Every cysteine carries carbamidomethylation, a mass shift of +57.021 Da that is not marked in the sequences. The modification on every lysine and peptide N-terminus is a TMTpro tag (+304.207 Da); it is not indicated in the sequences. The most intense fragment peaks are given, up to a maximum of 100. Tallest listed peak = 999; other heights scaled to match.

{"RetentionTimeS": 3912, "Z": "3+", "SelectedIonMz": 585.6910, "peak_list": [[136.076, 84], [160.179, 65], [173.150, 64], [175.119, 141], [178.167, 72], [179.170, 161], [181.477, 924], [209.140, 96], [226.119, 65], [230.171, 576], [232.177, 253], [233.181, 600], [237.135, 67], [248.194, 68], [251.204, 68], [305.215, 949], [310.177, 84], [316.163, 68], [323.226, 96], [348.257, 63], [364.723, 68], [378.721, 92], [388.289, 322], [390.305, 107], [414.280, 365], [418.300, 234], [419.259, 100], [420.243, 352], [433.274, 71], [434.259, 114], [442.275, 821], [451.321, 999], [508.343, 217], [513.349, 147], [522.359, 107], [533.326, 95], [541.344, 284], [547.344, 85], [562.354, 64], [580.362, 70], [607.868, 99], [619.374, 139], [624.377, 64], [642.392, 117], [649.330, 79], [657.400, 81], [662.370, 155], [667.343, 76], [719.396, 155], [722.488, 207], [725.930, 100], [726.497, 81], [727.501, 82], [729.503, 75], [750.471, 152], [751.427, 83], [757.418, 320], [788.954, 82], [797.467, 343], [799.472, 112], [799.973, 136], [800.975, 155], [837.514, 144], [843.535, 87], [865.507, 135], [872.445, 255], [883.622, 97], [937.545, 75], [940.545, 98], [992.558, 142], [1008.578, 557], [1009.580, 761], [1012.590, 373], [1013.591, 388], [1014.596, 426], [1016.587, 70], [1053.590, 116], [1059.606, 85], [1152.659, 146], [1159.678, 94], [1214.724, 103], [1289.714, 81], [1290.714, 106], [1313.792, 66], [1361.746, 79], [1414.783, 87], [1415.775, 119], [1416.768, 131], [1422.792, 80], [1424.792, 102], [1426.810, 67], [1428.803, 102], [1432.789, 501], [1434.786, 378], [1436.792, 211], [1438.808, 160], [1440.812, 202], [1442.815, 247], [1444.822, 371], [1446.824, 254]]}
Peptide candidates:
1. HVTDDKK, 99%
Formula: C59[13C]21H134N14[15N]6O22 | Theoretical neutral mass: 1754.0508 Da | Intensity explained: 24% | Bonds covered: 6 of 6 | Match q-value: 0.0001 | Precursor neutral mass: 1754.051 Da | Residues whose order the peaks leave open: none
Peak assignments: {"305.22": "whole tag", "414.28": "a1", "442.28": "b1", "451.32": "y1", "513.35": "a2", "541.34": "b2", "607.87": "y5++", "624.38": "b3-H2O", "642.39": "b3", "657.40": "y6++", "757.42": "b4", "872.45": "b5", "883.62": "y2", "1214.72": "y5", "1313.79": "y6"}

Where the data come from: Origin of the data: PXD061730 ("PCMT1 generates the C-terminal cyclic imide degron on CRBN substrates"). Organisms in this study: Homo sapiens and Mus musculus. Experimental condition: run type: fraction series; material: hippocampus; tmt channels: wild type and Crbn knockout mice (4 each); fraction: 7. The digesting enzyme was trypsin. Instrument and fragmentation method: Orbitrap Eclipse, HCD.